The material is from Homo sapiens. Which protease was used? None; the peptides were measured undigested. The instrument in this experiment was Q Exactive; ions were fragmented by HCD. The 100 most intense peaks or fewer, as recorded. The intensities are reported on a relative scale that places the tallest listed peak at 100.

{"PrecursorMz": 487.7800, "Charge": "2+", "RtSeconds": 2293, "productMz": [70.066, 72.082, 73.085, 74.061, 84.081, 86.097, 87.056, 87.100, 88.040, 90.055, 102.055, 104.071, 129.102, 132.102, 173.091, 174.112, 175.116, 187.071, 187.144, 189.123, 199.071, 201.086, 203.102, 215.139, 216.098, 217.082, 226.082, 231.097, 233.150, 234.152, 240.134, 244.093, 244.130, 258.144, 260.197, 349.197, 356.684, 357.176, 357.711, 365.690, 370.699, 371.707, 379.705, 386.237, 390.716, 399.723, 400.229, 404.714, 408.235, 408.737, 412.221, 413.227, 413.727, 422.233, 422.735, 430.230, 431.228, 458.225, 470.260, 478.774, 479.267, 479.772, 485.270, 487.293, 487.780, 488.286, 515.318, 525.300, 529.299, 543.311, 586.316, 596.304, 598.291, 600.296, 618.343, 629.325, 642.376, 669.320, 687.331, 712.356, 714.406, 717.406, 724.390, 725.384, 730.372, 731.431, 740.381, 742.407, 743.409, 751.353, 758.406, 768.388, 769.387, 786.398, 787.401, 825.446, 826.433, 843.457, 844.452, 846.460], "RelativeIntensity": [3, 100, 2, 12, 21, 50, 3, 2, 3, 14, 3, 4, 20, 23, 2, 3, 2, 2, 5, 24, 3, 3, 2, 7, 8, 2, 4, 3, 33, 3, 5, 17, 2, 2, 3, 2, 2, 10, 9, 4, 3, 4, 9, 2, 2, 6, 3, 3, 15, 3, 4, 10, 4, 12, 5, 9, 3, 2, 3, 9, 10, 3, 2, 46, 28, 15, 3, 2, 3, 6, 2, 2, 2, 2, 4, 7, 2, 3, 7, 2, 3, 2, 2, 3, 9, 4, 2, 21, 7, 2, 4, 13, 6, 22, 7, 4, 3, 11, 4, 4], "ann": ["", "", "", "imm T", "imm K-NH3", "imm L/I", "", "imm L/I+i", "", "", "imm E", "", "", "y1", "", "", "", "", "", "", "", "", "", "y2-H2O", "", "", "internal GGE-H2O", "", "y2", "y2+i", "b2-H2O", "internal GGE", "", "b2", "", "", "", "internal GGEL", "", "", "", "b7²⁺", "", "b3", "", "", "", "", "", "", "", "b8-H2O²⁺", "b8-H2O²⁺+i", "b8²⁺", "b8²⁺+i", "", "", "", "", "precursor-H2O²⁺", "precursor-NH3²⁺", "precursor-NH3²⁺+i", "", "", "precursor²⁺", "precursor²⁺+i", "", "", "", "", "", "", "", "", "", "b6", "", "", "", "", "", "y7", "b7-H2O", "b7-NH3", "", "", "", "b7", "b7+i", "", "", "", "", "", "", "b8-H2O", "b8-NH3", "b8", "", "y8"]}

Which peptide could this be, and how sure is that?
1) KEKGGELTL (98%)

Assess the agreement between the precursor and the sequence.
theoretical_mz=487.7795; error=+1.1 ppm.

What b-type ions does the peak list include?
b2, b3, b6, b7 and b8.

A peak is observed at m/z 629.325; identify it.
The ion b6 accounts for m/z 629.325: the first 6 residues (KEKGGE), charge 1+.

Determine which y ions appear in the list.
y1, y2, y7 and y8.